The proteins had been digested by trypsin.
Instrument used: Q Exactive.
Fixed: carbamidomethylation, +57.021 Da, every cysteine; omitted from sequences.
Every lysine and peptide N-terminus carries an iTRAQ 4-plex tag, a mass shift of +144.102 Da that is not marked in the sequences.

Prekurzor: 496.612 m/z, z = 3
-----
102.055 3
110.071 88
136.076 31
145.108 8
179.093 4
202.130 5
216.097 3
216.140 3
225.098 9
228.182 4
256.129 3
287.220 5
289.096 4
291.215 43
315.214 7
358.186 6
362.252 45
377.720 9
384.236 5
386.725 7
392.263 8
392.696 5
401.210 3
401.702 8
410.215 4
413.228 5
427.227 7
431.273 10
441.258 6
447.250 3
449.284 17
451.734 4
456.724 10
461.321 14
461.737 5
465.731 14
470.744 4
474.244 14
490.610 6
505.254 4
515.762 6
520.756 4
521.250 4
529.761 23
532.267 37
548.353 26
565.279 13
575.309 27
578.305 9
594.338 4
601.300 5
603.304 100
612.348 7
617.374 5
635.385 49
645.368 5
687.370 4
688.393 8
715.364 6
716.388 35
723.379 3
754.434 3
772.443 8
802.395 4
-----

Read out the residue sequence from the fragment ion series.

The precursor has m/z 496.612 and charge 3+, which gives a neutral mass of 1486.814 Da.

The y series goes from the C-terminus, and its starting value is water plus a proton (19.018):
y1 291.215: +272.197 = K(+144.10)
y2 362.252: +71.037 = A
y3 461.321: +99.069 = V
y4 548.353: +87.032 = S
y5 635.385: +87.032 = S
y6 772.443: +137.058 = H
From the final y ion to the whole peptide (MH+): 715.38 = an unresolved gap

b series (read from the N-terminus; start 1.007, a proton):
b1 202.130: +201.123 = G with the terminal +144.10
b2 315.214: +113.084 = L/I
b4 532.267: +217.053 = a mass that would fit C(+57.02) + G
b5 603.304: +71.037 = A
b6 716.388: +113.084 = L/I

Sequence with mass gaps: GL<217.053>ALHSSVAK. Each L may be isoleucine.

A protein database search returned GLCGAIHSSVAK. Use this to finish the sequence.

C[Carbamidomethyl]G accounts for the 217.053 gap (calc. 217.052).
The whole peptide comes to 1486.817 Da, against 1486.814 measured.

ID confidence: very strong, 99%
Fragment matches:
m/z 110.071: H immonium
m/z 145.108: whole tag
m/z 202.130: b1
m/z 225.098: internal HS
m/z 287.220: a2
m/z 289.096: internal CGA
m/z 291.215: y1
m/z 315.214: b2
m/z 362.252: y2
m/z 377.720: y6-H2O 2+
m/z 386.725: y6 2+
m/z 427.227: b7 2+
m/z 447.250: a3
m/z 461.321: y3
m/z 461.737: b8-H2O 2+
m/z 470.744: b8 2+
m/z 490.610: precursor-H2O 3+
m/z 505.254: b9-H2O 2+
m/z 532.267: b4
m/z 548.353: y4
m/z 575.309: a5
m/z 578.305: y10-H2O 2+
m/z 603.304: b5
m/z 617.374: y5-H2O
m/z 635.385: y5
m/z 688.393: a6
m/z 716.388: b6
m/z 754.434: y6-H2O
m/z 772.443: y6